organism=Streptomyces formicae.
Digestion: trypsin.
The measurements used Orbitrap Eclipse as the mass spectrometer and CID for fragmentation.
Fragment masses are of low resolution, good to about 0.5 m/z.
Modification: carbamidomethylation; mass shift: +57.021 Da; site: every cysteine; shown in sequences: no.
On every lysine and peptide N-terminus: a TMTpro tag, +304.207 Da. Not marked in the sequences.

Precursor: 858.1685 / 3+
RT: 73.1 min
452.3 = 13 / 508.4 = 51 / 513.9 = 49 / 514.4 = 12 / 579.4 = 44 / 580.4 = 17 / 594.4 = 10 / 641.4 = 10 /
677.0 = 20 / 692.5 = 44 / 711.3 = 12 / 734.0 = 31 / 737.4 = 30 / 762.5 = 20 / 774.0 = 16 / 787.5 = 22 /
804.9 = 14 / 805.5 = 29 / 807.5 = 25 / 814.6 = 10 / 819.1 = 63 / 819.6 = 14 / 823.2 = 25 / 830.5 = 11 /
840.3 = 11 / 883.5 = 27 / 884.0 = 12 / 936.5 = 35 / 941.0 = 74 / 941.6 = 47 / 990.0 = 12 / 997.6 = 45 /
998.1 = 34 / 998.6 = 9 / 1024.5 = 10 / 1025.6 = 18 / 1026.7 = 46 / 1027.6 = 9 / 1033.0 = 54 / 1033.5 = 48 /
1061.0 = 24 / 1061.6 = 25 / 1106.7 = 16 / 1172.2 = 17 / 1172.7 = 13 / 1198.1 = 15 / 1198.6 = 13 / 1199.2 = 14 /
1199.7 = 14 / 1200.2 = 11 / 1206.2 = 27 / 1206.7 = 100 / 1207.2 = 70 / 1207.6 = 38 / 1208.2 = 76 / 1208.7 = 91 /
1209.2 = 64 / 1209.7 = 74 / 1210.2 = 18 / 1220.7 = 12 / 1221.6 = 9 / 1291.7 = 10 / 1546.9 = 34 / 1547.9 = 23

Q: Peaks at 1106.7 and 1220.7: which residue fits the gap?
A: gap=114.0; residue=asparagine (N); residue mass=114.0

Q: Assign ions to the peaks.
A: 508.4 y(2) +GK, 579.4 y(3) +A, 692.5 y(4) +L, 807.5 y(5) +D, 936.5 y(6) +E, 1106.7 y(8) +GI, 1220.7 y(9) +N, 1291.7 y(10) +A, 1546.9 y(13) +PGT, 774.0 y(13)++, 990.0 y(14)++ +K, 1025.6 y(15)++ +A, 1061.0 y(16)++ +A, 452.3 b(1) +F, 594.4 b(3) +AA, 1026.7 b(4) +K, 513.9 b(4)++, 641.4 b(7)++ +PGT, 677.0 b(8)++ +A, 734.0 b(9)++ +N, 762.5 b(10)++ +G, 819.1 b(11)++ +I, 883.5 b(12)++ +E, 941.0 b(13)++ +D, 997.6 b(14)++ +L, 1033.0 b(15)++ +A, 580.4 y(3) isotope, 1027.6 b(4) isotope, 1221.6 y(9) isotope, 1547.9 y(13) isotope

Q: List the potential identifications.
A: FAAKPGTANGIEDLAGK, probability 0.99

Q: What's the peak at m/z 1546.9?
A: The ion y(13) gives the peak at m/z 1546.9; it corresponds to the last 13 residues (PGTANGIEDLAGK), charge 1+.

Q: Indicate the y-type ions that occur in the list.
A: y2, y3, y4, y5, y6, y8, y9, y10, y13, y14, y15 and y16.

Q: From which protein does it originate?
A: ATP phosphoribosyltransferase (hisG, A0A291Q3Y4), residues 94 to 110.